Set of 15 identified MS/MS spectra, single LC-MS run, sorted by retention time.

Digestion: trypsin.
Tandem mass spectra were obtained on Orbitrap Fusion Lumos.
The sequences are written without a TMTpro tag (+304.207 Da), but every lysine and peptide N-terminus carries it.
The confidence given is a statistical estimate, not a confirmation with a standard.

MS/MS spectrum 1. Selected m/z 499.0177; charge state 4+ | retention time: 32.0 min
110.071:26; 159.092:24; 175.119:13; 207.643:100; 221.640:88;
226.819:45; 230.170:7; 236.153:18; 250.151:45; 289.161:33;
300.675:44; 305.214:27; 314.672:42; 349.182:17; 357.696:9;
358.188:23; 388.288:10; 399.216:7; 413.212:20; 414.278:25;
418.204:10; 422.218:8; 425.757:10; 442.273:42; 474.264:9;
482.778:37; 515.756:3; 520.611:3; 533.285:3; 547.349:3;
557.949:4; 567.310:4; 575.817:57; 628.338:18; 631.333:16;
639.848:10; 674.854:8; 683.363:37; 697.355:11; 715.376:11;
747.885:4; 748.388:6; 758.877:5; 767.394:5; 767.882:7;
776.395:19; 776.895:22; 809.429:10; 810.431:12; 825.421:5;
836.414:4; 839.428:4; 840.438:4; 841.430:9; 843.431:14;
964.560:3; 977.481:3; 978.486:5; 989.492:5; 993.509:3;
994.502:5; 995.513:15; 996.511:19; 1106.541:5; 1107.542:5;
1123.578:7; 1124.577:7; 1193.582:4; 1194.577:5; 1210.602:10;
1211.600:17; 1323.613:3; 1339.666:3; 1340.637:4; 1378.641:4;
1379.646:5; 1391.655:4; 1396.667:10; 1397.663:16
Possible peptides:
- HGESQWNKENR 99%
Mass error: -0.3 ppm
Order taken from the database: none
Assignments:
* 175.119 = y1
* 289.161 = y2
* 418.204 = y3
* 425.757 = y4++
* 482.778 = y5++
* 575.817 = y6++
* 639.848 = y7++
* 683.363 = y8++
* 747.885 = y9++
* 776.395 = y10++
* 442.273 = b1
* 221.640 = b1++
* 250.151 = b2++
* 628.338 = b3
* 314.672 = b3++
* 715.376 = b4
* 358.188 = b4++
* 843.431 = b5
* 422.218 = b5++
* 474.264 = y5-NH3++
* 567.310 = y6-NH3++
* 631.333 = y7-NH3++
* 674.854 = y8-NH3++
* 767.394 = y10-H2O++
* 767.882 = y10-NH3++
* 697.355 = b4-H2O
* 349.182 = b4-H2O++
* 825.421 = b5-H2O
* 413.212 = b5-H2O++
* 414.278 = a1
* 547.349 = int. NK
* 110.071 = Imm-H
* 159.092 = Imm-W
* 305.214 = intact tag
* 748.388 = y9++ iso1
* 776.895 = y10++ iso1

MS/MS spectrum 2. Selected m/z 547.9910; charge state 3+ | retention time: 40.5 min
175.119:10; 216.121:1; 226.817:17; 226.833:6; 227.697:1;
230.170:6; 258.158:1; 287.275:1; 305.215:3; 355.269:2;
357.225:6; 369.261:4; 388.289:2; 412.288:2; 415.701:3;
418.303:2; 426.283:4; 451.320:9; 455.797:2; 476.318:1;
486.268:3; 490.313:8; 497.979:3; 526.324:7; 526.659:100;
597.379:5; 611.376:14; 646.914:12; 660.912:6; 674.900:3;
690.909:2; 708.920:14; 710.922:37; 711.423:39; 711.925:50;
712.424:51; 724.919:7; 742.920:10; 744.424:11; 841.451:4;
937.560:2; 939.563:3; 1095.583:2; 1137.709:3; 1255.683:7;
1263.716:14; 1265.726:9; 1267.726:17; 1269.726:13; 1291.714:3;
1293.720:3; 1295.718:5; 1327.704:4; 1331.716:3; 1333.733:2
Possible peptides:
- KNQLEVM[+15.9949]R 90%
Mass error: -1.1 ppm
Order taken from the database: L4-E5
Assignments:
* 175.119 = y1
* 369.261 = b1++
* 426.283 = b2++
* 490.313 = b3++
* 611.376 = b5++
* 660.912 = b6++
* 258.158 = y2-CH4SO
* 357.225 = y3-CH4SO
* 486.268 = y4-CH4SO
* 841.451 = y7-CH4SO
* 526.659 = parent-CH4SO+++
* 305.215 = intact tag

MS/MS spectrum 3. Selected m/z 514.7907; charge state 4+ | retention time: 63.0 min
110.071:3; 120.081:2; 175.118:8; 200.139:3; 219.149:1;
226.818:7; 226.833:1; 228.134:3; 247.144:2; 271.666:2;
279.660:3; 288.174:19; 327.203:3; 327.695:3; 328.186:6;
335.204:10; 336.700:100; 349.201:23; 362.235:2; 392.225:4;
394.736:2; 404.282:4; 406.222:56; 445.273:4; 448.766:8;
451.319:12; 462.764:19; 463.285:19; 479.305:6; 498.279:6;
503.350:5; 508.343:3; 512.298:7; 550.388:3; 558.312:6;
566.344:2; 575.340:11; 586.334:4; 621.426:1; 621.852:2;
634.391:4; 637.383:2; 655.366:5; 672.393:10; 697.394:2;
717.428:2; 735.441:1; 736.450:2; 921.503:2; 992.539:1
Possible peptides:
- GTPHNIVFVDPPFRR 99%
Mass error: -0.1 ppm
Order taken from the database: P3-H4, F8-D10, P12-R14
Assignments:
* 175.118 = y1
* 575.340 = y4
* 288.174 = y4++
* 672.393 = y5
* 336.700 = y5++
* 362.235 = b1
* 463.285 = b2
* 697.394 = b4
* 349.201 = b4++
* 406.222 = b5++
* 462.764 = b6++
* 512.298 = b7++
* 558.312 = y4-NH3
* 279.660 = y4-NH3++
* 655.366 = y5-NH3
* 328.186 = y5-NH3++
* 445.273 = b2-H2O
* 200.139 = int. NI-CO
* 219.149 = int. VF-CO
* 228.134 = int. NI
* 247.144 = int. VF
* 327.203 = int. NIV
* 498.279 = int. PPFR
* 110.071 = Imm-H
* 120.081 = Imm-F
Probably mixed in: VVMTADAVK, 3+, precursor 514.65. Ions: y1 451.319, b2 503.350, y2 550.388, y3 621.426, b3 634.391, b4 735.441, y4 736.450, b6 921.503, b7 992.539

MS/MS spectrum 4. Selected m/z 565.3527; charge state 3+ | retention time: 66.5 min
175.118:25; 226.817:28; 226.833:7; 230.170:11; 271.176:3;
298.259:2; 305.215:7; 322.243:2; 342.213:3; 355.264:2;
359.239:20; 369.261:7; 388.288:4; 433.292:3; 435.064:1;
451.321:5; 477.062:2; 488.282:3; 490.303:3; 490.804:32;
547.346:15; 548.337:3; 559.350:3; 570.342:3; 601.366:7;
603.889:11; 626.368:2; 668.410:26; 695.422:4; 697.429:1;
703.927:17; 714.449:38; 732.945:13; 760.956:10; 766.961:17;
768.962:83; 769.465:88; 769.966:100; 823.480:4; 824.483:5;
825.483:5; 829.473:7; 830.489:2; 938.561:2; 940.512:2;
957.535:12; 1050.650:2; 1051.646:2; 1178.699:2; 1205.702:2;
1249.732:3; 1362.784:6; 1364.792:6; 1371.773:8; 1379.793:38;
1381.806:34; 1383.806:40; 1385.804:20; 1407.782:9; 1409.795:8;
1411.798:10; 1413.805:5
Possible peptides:
- KQDILEAIR 99%
Mass error: -1.2 ppm
Order taken from the database: none
Assignments:
* 175.118 = y1
* 359.239 = y3
* 488.282 = y4
* 601.366 = y5
* 714.449 = y6
* 829.473 = y7
* 957.535 = y8
* 369.261 = b1++
* 433.292 = b2++
* 490.804 = b3++
* 547.346 = b4++
* 603.889 = b5++
* 668.410 = b6++
* 703.927 = b7++
* 271.176 = y2-NH3
* 342.213 = y3-NH3
* 697.429 = y6-NH3
* 940.512 = y8-NH3
* 559.350 = parent-H2O+++
* 305.215 = intact tag

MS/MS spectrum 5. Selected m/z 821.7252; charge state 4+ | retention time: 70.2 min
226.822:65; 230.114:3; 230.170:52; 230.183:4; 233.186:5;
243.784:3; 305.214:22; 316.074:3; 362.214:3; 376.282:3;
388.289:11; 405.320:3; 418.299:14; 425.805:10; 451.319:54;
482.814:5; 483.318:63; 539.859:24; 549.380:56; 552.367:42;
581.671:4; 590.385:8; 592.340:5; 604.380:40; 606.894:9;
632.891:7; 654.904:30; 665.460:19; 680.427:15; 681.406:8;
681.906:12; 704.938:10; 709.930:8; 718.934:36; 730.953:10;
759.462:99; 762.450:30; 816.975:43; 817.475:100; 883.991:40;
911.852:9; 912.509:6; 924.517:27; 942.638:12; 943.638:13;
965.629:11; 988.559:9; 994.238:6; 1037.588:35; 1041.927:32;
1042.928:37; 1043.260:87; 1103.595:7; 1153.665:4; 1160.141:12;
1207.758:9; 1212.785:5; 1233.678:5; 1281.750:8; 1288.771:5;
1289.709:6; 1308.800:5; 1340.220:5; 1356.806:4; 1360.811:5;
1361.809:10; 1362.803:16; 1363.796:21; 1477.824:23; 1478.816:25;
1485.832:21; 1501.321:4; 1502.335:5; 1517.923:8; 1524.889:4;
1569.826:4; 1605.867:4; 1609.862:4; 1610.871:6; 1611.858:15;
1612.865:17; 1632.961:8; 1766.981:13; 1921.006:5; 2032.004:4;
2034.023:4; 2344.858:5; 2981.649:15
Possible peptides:
- LKDLETQSQDGTFDKLTK 99%
Mass error: -3.1 ppm
Order taken from the database: none
Assignments:
* 451.319 = y1
* 552.367 = y2
* 665.460 = y3
* 549.380 = y4++
* 1212.785 = y5
* 606.894 = y5++
* 680.427 = y6++
* 730.953 = y7++
* 1517.923 = y8
* 759.462 = y8++
* 1632.961 = y9
* 816.975 = y9++
* 924.517 = y11++
* 988.559 = y12++
* 1103.595 = y14++
* 1160.141 = y15++
* 418.299 = b1
* 425.805 = b2++
* 965.629 = b3
* 483.318 = b3++
* 539.859 = b4++
* 1207.758 = b5
* 604.380 = b5++
* 1308.800 = b6
* 654.904 = b6++
* 718.934 = b7++
* 762.450 = b8++
* 1766.981 = b10
* 883.991 = b10++
* 912.509 = b11++
* 709.930 = b7-H2O++
* 817.475 = parent-NH3++++
* 230.114 = int. TQ
* 305.214 = intact tag

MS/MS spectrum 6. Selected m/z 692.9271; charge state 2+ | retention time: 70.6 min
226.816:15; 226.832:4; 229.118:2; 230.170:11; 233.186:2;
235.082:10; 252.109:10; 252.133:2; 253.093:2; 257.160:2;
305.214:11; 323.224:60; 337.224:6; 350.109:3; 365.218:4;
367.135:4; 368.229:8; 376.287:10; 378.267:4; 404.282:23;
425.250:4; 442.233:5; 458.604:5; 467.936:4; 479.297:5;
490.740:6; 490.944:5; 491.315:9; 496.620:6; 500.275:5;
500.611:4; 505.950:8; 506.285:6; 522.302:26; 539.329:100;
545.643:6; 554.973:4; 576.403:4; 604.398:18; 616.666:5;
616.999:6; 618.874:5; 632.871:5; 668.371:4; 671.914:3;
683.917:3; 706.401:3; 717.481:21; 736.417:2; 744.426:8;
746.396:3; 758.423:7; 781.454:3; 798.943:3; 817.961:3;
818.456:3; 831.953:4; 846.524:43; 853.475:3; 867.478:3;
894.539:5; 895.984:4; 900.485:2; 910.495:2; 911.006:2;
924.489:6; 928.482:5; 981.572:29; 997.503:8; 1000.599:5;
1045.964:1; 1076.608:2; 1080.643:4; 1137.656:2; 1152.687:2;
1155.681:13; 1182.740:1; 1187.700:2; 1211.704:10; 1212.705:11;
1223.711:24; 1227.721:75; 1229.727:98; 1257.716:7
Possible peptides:
- VSLIEPGPIR 99%
Mass error: -1.0 ppm
Order taken from the database: P6-G7, P8-R10
Assignments:
* 539.329 = y5
* 668.371 = y6
* 781.454 = y7
* 894.539 = y8
* 981.572 = y9
* 404.282 = b1
* 491.315 = b2
* 604.398 = b3
* 717.481 = b4
* 846.524 = b5
* 1000.599 = b7
* 368.229 = y3-NH3
* 425.250 = y4-NH3
* 522.302 = y5-NH3
* 376.287 = a1
* 576.403 = a3
* 683.917 = parent-H2O++
* 252.133 = int. PGP
* 365.218 = int. PGPI
* 305.214 = intact tag

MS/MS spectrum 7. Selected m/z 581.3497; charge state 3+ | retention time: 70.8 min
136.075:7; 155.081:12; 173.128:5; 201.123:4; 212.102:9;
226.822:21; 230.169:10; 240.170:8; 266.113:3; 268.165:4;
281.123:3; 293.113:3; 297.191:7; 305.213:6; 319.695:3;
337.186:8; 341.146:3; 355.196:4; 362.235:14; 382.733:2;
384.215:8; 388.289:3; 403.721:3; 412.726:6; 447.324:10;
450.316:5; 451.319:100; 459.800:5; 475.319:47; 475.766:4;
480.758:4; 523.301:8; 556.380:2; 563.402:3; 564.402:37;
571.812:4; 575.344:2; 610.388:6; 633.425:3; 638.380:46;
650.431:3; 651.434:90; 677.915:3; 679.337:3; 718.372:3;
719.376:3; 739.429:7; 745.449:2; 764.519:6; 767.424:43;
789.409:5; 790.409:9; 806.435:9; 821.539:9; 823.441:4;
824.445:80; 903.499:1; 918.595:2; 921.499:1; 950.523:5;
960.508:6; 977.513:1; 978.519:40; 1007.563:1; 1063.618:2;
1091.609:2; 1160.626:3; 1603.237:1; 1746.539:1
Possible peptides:
- GIYEGPGISIK 99%
Mass error: +0.1 ppm
Order taken from the database: none
Assignments:
* 451.319 = y1
* 564.402 = y2
* 651.434 = y3
* 764.519 = y4
* 821.539 = y5
* 918.595 = y6
* 459.800 = y6++
* 362.235 = b1
* 475.319 = b2
* 638.380 = b3
* 767.424 = b4
* 824.445 = b5
* 921.499 = b6
* 978.519 = b7
* 1091.609 = b8
* 633.425 = y3-H2O
* 806.435 = b5-H2O
* 960.508 = b7-H2O
* 1160.626 = b9-H2O
* 447.324 = a2
* 610.388 = a3
* 739.429 = a4
* 950.523 = a7
* 575.344 = parent-H2O+++
* 155.081 = int. GP
* 173.128 = int. IS-CO
* 201.123 = int. IS
* 212.102 = int. GPG
* 268.165 = int. PGI
* 293.113 = int. YE
* 341.146 = int. EGPG
* 355.196 = int. PGIS
* 136.075 = Imm-Y
* 305.213 = intact tag

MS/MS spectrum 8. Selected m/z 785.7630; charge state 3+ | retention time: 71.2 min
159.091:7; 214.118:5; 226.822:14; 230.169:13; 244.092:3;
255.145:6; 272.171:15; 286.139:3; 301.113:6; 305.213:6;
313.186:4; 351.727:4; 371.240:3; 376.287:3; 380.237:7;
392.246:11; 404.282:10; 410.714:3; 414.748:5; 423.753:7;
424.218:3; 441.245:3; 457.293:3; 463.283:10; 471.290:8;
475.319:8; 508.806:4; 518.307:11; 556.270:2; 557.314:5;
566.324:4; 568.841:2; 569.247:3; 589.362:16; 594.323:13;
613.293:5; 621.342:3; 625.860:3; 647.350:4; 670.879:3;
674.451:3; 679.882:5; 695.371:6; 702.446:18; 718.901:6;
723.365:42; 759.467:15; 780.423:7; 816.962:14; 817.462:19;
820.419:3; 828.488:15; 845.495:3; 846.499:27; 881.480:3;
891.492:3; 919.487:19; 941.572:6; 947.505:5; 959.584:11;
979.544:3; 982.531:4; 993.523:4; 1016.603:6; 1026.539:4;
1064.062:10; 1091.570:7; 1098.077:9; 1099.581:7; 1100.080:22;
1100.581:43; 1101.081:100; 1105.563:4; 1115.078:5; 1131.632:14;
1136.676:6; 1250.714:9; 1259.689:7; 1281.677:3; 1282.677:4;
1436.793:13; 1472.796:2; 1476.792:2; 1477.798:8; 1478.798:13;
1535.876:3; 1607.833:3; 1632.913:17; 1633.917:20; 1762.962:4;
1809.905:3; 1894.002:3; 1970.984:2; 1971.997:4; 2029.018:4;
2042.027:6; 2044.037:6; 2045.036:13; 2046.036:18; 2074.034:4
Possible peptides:
- SAMEPVWNGKEFVPR 99%
Mass error: -1.3 ppm
Order taken from the database: G9-K10, P14-R15
Assignments:
* 272.171 = y2
* 371.240 = y3
* 518.307 = y4
* 647.350 = y5
* 1136.676 = y7
* 568.841 = y7++
* 1250.714 = y8
* 625.860 = y8++
* 1436.793 = y9
* 718.901 = y9++
* 1535.876 = y10
* 1632.913 = y11
* 816.962 = y11++
* 881.480 = y12++
* 392.246 = b1
* 463.283 = b2
* 594.323 = b3
* 723.365 = b4
* 820.419 = b5
* 919.487 = b6
* 1105.563 = b7
* 255.145 = y2-NH3
* 566.324 = a3
* 695.371 = a4
* 891.492 = a6
* 159.091 = Imm-W
* 305.213 = intact tag
* 817.462 = y11++ iso1
* 1633.917 = y11 iso1

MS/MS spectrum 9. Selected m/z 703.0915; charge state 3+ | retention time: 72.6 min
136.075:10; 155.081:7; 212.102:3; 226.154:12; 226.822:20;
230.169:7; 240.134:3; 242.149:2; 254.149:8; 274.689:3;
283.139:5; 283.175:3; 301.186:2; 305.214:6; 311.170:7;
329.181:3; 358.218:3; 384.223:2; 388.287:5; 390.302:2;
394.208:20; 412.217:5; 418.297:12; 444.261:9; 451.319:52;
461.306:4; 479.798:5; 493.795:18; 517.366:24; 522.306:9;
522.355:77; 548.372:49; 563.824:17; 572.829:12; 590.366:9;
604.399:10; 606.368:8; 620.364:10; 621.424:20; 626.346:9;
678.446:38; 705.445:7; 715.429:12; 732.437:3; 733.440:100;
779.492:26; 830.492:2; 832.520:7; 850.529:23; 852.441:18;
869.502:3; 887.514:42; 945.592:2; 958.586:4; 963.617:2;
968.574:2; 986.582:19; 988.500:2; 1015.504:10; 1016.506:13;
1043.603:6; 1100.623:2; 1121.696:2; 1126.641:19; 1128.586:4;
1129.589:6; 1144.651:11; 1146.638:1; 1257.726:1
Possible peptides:
- LVSEPGVGTIATGVAK 99%
Mass error: -0.9 ppm
Order taken from the database: none
Assignments:
* 451.319 = y1
* 522.355 = y2
* 621.424 = y3
* 678.446 = y4
* 779.492 = y5
* 850.529 = y6
* 963.617 = y7
* 418.297 = b1
* 517.366 = b2
* 604.399 = b3
* 733.440 = b4
* 830.492 = b5
* 887.514 = b6
* 986.582 = b7
* 1043.603 = b8
* 1144.651 = b9
* 1257.726 = b10
* 832.520 = y6-H2O
* 715.429 = b4-H2O
* 869.502 = b6-H2O
* 968.574 = b7-H2O
* 1126.641 = b9-H2O
* 390.302 = a1
* 705.445 = a4
* 958.586 = a7
* 155.081 = int. PG
* 254.149 = int. PGV
* 311.170 = int. PGVG
* 329.181 = int. ATGV
* 412.217 = int. PGVGT
* 305.214 = intact tag

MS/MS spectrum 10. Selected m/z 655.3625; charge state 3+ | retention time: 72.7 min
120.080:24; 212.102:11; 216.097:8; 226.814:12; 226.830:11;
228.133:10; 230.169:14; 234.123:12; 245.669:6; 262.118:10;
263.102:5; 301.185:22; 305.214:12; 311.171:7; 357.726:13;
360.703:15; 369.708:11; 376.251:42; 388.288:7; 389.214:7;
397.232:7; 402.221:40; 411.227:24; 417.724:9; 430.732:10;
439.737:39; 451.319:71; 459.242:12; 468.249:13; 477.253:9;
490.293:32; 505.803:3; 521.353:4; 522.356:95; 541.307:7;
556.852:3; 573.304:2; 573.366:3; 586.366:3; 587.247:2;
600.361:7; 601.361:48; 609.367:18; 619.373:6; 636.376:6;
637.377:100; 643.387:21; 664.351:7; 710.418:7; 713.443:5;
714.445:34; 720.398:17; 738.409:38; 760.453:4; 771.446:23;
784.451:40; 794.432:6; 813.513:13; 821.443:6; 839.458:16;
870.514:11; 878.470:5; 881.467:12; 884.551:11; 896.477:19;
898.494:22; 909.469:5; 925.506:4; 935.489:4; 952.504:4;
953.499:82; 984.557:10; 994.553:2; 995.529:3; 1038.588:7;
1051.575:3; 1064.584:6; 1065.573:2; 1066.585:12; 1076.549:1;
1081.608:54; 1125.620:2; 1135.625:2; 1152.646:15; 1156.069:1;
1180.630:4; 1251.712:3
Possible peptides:
- AGGFTTGGLNFDAK 99%
Mass error: -0.2 ppm
Order taken from the database: F4-T5
Assignments:
* 451.319 = y1
* 522.356 = y2
* 637.377 = y3
* 784.451 = y4
* 898.494 = y5
* 1125.620 = y8
* 376.251 = b1
* 490.293 = b3
* 738.409 = b5
* 839.458 = b6
* 896.477 = b7
* 953.499 = b8
* 1066.585 = b9
* 1180.630 = b10
* 619.373 = y3-H2O
* 881.467 = y5-NH3
* 994.553 = y6-NH3
* 1051.575 = y7-NH3
* 720.398 = b5-H2O
* 821.443 = b6-H2O
* 878.470 = b7-H2O
* 935.489 = b8-H2O
* 710.418 = a5
* 925.506 = a8
* 1038.588 = a9
* 216.097 = int. TGG
* 228.133 = int. LN
* 234.123 = int. NF-CO
* 262.118 = int. NF
* 263.102 = int. FD
* 120.080 = Imm-F
* 305.214 = intact tag
Probably mixed in: APQLVAPNVQGGLQLR, 3+, precursor 655.72. Ions: y5 586.366, b3 601.361, y6 643.387, b4 714.445, y7 771.446, b5 813.513, y8 870.514, b6 884.551, y9 984.557, y10 1081.608, y11 1152.646, y12 1251.712

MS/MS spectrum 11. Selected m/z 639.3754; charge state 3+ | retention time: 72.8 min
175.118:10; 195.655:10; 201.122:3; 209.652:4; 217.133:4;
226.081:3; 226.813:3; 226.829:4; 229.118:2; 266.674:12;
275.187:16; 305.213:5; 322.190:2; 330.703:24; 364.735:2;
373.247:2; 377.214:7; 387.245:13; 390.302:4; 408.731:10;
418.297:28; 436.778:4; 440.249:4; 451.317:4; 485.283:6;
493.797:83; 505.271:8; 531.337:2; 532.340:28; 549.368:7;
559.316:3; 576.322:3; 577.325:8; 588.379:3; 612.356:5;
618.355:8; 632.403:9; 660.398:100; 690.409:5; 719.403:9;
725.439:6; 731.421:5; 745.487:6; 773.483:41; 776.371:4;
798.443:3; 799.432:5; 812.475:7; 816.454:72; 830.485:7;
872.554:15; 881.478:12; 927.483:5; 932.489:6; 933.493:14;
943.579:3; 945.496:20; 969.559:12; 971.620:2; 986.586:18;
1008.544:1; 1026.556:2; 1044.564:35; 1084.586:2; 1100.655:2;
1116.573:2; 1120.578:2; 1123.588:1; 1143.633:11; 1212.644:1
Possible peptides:
- INQLVVEPTLQTTR 99%
Mass error: -1.0 ppm
Order taken from the database: none
Assignments:
* 175.118 = y1
* 377.214 = y3
* 505.271 = y4
* 618.355 = y5
* 719.403 = y6
* 816.454 = y7
* 408.731 = y7++
* 945.496 = y8
* 1044.564 = y9
* 1143.633 = y10
* 418.297 = b1
* 532.340 = b2
* 660.398 = b3
* 773.483 = b4
* 872.554 = b5
* 971.620 = b6
* 1100.655 = b7
* 798.443 = y7-H2O
* 799.432 = y7-NH3
* 927.483 = y8-H2O
* 1026.556 = y9-H2O
* 390.302 = a1
* 632.403 = a3
* 745.487 = a4
* 201.122 = int. VE-CO
* 229.118 = int. VE
* 440.249 = int. PTLQ
* 305.213 = intact tag
Probably mixed in: GQSLQDPFLNALRR, 3+, precursor 640.36. Ions: b3 577.325, b4 690.409, b6 933.493, y8 986.586

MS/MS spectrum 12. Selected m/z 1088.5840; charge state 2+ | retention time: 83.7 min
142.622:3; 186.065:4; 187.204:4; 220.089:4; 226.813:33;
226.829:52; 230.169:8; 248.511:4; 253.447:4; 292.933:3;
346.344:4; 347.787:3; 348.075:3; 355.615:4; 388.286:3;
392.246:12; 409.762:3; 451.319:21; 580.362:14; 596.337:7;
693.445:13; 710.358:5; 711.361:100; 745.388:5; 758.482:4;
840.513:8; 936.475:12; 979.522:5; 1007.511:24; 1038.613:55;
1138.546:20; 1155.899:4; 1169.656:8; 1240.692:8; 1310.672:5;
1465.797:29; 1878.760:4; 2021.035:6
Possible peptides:
- SGFDPQAMPTFLEK 99%
Mass error: +0.1 ppm
Order taken from the database: G2-F3, P5-Q6, P9-T10
Assignments:
* 451.319 = y1
* 580.362 = y2
* 693.445 = y3
* 840.513 = y4
* 1038.613 = y6
* 1169.656 = y7
* 1240.692 = y8
* 1465.797 = y10
* 392.246 = b1
* 596.337 = b3
* 711.361 = b4
* 936.475 = b6
* 1007.511 = b7
* 1138.546 = b8
* 979.522 = a7

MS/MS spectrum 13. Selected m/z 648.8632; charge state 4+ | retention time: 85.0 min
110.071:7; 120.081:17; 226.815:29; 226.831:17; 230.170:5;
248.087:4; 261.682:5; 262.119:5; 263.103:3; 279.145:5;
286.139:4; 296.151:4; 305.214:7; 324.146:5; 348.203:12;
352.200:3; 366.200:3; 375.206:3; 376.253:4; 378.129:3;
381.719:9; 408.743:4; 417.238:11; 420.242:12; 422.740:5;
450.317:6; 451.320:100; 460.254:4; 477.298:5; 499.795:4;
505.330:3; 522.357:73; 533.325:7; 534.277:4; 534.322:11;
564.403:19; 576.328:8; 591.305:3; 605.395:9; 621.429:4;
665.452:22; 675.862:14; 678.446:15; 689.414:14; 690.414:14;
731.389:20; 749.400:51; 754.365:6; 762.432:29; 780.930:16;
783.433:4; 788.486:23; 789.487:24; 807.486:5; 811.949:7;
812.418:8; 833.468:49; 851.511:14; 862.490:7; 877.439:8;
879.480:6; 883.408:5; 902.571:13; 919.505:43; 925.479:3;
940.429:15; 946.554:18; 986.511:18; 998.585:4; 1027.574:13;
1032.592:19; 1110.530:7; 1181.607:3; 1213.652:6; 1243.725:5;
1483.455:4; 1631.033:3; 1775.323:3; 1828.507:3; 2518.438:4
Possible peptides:
- DIDTIGIPIHWGYEGVAK 99%
Mass error: -0.3 ppm
Order taken from the database: D3-T4, P8-I9
Assignments:
* 451.320 = y1
* 522.357 = y2
* 261.682 = y2++
* 621.429 = y3
* 678.446 = y4
* 807.486 = y5
* 1027.574 = y7
* 1213.652 = y8
* 675.862 = y9++
* 780.930 = y11++
* 420.242 = b1
* 533.325 = b2
* 749.400 = b4
* 862.490 = b5
* 919.505 = b6
* 1032.592 = b7
* 783.433 = b11++
* 811.949 = b12++
* 986.511 = b15++
* 789.487 = y5-H2O
* 731.389 = b4-H2O
* 505.330 = a2
* 286.139 = int. EGV
* 296.151 = int. HW-CO
* 324.146 = int. HW
* 348.203 = int. PIH
* 591.305 = int. PIHWG
* 754.365 = int. PIHWGY
* 110.071 = Imm-H
* 305.214 = intact tag

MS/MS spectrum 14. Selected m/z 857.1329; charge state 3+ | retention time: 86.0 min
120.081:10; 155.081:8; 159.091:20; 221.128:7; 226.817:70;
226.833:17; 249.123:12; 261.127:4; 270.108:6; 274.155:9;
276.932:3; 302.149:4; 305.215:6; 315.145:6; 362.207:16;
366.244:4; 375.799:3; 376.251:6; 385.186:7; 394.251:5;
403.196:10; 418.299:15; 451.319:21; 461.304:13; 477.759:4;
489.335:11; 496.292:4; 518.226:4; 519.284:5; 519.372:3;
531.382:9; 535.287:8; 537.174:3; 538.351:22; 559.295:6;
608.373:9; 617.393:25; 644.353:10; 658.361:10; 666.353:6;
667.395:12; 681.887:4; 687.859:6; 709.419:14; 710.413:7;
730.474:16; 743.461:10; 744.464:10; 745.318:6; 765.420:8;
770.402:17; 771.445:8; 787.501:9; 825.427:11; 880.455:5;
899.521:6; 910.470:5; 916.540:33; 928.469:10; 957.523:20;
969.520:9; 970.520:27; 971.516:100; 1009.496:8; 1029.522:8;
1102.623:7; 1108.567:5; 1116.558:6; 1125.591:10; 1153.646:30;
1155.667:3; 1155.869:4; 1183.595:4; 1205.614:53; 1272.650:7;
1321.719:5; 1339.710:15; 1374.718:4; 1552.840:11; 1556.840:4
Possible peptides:
- ALQIGEWQGEPVWLVQQQR 99%
Mass error: -0.2 ppm
Order taken from the database: G9-E10, P11-V12, Q16-R19
Assignments:
* 559.295 = y4
* 658.361 = y5
* 771.445 = y6
* 957.523 = y7
* 1153.646 = y9
* 1339.710 = y11
* 376.251 = b1
* 489.335 = b2
* 617.393 = b3
* 730.474 = b4
* 787.501 = b5
* 916.540 = b6
* 1102.623 = b7
* 899.521 = b6-NH3
* 496.292 = int. PVWL
* 159.091 = Imm-W
* 305.215 = intact tag

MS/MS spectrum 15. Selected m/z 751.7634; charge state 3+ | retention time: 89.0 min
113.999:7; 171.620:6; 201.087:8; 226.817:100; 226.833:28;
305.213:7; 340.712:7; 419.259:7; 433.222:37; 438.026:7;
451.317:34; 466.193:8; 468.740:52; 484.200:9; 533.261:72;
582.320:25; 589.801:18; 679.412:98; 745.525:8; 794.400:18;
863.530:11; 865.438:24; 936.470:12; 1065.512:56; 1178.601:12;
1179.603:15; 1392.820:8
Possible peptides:
- NYPDAAELVLLAPMK 99%
Mass error: -2.3 ppm
Order taken from the database: P3-D4, V9-L10, L11-A12, P13-M14
Assignments:
* 451.317 = y1
* 679.412 = y3
* 863.530 = y5
* 419.259 = b1
* 582.320 = b2
* 794.400 = b4
* 865.438 = b5
* 936.470 = b6
* 1065.512 = b7
* 1178.601 = b8
* 201.087 = int. AE
* 484.200 = int. PDAAE
* 305.213 = intact tag
* 1179.603 = b8 iso1